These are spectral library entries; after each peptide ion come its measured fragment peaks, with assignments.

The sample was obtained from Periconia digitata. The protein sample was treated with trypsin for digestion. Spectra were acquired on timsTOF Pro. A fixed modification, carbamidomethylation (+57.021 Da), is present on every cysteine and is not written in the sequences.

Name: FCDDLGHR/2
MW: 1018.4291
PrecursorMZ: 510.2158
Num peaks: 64
276.13 3
312.18 6 y2
323.14 2
369.19 7 y3
373.11 1
391.09 2 internal CDD
395.23 1
413.23 4
418.24 2
423.14 3 b3
424.20 1
444.70 2
445.23 2
450.24 6
459.75 3
482.28 15 y4
501.26 4
519.28 13
538.16 2 b4
553.27 2
580.28 3 y5-NH3
597.30 17 y5
601.32 1
605.29 1
606.31 44
625.31 2
646.28 2
653.32 2
659.34 3
663.35 2
670.28 1
689.34 4
693.38 5
694.32 2 y6-H2O
695.31 3 y6-NH3
705.35 4
707.36 100
712.33 69 y6
716.27 1
722.32 1
758.35 2
761.31 2
767.34 2
768.35 8
802.44 7
816.39 5
818.42 3
819.42 9
820.45 68
851.38 2
855.33 3 y7-NH3
872.36 61 y7
882.33 2
905.41 6
915.42 3
917.49 47
927.49 3
957.49 3
983.48 6
1000.50 11
1018.54 82
1019.49 19
1219.66 2
1638.34 1
ID confidence: 0.99